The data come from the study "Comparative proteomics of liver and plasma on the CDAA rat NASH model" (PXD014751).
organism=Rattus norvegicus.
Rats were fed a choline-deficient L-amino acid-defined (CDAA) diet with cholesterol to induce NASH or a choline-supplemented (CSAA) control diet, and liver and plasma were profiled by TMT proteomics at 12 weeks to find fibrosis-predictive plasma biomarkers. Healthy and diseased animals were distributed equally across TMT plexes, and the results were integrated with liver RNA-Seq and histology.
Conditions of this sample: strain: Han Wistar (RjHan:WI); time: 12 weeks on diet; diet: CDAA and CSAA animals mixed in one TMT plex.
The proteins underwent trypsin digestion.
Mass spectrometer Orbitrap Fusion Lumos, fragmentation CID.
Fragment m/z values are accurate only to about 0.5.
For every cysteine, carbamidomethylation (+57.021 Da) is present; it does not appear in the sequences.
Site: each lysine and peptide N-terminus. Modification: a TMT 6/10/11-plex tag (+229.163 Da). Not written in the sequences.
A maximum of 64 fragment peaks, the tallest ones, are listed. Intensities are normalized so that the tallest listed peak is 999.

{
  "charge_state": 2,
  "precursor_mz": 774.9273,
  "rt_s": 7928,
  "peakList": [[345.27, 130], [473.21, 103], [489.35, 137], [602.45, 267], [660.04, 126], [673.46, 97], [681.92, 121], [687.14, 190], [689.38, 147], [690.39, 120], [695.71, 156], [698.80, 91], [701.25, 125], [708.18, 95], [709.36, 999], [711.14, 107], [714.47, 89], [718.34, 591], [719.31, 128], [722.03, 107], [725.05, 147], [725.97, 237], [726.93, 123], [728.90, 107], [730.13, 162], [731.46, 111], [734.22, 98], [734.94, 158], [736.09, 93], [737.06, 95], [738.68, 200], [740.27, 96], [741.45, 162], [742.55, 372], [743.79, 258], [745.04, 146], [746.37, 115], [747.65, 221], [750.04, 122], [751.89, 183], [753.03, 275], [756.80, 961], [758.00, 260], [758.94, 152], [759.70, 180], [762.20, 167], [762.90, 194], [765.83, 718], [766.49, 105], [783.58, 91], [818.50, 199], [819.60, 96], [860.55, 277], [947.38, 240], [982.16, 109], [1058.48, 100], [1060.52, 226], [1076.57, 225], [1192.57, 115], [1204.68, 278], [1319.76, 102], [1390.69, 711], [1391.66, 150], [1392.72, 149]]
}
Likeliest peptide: DGASEEEIKL
Match confidence: almost certain, 99%
Theoretical neutral mass: 1547.8448 Da | Error: -3.1 ppm | Matched intensity: 32%
Fragment annotation: b1 = 345.27; b3 = 473.21; y2 = 489.35; y3 = 602.45; b5 = 689.38; b9^2 = 709.36; y4-NH3 = 714.47; y4 = 731.46; p-H2O^2 = 765.83; b6 = 818.50; b6 iso1 = 819.60; y5 = 860.55; b7 = 947.38; b8 = 1060.52; y7 = 1076.57; y9 = 1204.68